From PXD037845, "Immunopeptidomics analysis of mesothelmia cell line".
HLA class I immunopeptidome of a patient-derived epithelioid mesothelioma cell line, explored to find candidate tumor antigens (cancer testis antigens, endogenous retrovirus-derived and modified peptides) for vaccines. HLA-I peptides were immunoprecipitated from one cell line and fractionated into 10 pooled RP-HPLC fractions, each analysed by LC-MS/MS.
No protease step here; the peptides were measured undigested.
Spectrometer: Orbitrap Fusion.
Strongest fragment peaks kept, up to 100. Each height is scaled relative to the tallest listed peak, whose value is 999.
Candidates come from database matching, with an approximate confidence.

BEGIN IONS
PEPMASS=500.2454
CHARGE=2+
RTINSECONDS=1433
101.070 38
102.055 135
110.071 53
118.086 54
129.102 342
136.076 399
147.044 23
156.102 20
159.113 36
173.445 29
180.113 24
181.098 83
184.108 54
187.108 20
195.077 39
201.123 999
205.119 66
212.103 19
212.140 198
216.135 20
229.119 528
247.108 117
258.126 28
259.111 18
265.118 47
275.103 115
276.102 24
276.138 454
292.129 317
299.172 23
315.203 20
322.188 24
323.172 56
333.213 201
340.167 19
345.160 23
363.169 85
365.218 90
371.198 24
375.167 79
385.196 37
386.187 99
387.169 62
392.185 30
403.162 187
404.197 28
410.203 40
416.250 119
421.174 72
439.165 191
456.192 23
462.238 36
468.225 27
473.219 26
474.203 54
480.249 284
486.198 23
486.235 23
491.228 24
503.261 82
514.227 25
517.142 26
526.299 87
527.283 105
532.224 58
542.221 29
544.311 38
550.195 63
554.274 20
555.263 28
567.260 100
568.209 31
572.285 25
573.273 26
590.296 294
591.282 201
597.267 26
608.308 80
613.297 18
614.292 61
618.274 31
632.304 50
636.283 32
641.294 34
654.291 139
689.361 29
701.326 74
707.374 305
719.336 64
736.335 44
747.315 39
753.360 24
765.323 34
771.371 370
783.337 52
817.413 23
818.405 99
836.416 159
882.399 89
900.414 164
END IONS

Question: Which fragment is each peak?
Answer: y1 at 118.086; y2 at 205.119; y3 at 333.213; y4 at 480.249; y5 at 608.308; y6 at 771.371; y6²⁺ at 386.187; y7 at 900.414; b2 at 229.119; b3 at 392.185; b7 at 882.399; y2-H2O at 187.108; y3-H2O at 315.203; y4-CH4SO at 416.250; y4-H2O at 462.238; y5-CH4SO at 544.311; y5-H2O at 590.296; y5-NH3 at 591.282; y6-CH4SO at 707.374; y6-H2O at 753.360; y7-CH4SO at 836.416; b7-CH4SO at 818.405; a2 at 201.123; internal KS at 216.135; internal QM[Oxidation] at 276.102; internal M[Oxidation]K at 276.138; internal YQ at 292.129; internal M[Oxidation]KS-H2O at 345.160; internal M[Oxidation]KS at 363.169; internal EYQ-H2O at 403.162; internal QM[Oxidation]K at 404.197; internal EYQ at 421.174; internal YQM[Oxidation] at 439.165; internal QM[Oxidation]KS at 491.228; internal YQM[Oxidation]K at 567.260; internal EYQM[Oxidation] at 568.209; imm Q at 101.070; imm E at 102.055; imm Y at 136.076

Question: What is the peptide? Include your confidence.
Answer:
* VEYQM[Oxidation]KSV (prob. 99%)

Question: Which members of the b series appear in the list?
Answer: b2, b3 and b7.

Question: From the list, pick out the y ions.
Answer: y1, y2, y3, y4, y5, y6 and y7.